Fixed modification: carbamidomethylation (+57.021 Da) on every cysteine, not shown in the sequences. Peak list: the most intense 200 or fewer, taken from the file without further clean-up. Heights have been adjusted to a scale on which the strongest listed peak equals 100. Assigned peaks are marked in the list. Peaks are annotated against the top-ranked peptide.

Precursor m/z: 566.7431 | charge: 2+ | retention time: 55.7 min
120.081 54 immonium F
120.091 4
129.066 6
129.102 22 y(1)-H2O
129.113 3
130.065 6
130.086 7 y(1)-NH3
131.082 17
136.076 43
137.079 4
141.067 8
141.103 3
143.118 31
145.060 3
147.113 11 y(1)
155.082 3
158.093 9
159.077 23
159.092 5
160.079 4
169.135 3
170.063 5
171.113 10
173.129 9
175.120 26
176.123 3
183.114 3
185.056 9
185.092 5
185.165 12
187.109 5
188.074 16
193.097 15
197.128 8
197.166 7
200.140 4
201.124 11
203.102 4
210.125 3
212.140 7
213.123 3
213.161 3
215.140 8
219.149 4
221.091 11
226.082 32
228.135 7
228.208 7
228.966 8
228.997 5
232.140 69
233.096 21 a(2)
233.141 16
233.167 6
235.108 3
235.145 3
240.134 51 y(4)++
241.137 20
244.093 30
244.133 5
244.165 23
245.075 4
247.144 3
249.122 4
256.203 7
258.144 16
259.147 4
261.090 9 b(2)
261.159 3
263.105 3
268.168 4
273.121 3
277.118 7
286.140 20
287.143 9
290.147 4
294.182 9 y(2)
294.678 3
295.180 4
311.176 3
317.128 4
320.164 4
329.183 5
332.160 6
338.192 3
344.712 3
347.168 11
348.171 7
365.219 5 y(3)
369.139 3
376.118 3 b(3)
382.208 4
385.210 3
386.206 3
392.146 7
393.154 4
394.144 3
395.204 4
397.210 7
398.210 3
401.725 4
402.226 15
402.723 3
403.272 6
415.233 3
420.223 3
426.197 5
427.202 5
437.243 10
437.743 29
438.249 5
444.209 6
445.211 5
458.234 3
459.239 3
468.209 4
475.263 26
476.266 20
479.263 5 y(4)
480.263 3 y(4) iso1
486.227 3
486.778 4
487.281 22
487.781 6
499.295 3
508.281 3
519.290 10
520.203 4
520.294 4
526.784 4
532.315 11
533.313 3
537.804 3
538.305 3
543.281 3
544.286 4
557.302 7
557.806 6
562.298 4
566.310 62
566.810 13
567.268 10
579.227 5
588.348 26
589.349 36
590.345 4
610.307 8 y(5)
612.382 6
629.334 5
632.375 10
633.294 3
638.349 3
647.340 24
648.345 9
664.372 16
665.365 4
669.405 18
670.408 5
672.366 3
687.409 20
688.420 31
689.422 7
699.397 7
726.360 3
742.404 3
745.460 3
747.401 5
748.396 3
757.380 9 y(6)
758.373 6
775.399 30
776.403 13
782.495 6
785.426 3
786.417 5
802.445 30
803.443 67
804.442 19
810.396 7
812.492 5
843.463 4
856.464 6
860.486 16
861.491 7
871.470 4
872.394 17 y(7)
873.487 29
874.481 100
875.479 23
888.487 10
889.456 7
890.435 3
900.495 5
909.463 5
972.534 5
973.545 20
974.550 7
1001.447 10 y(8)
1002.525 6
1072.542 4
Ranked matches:
1) MEDFMNAFK	strong
PTMs: none
Molecular formula: C50H73N11O15S2
Calculated monoisotopic mass: 1131.4729 Da
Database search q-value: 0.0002
Order not shown by the fragments: none

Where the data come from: Experimental condition: organism: Metallosphaera javensis; material: whole cells; treatment: none (host monoculture). The proteins had been digested by trypsin. The measurements used Orbitrap Exploris 480 as the mass spectrometer and HCD for fragmentation.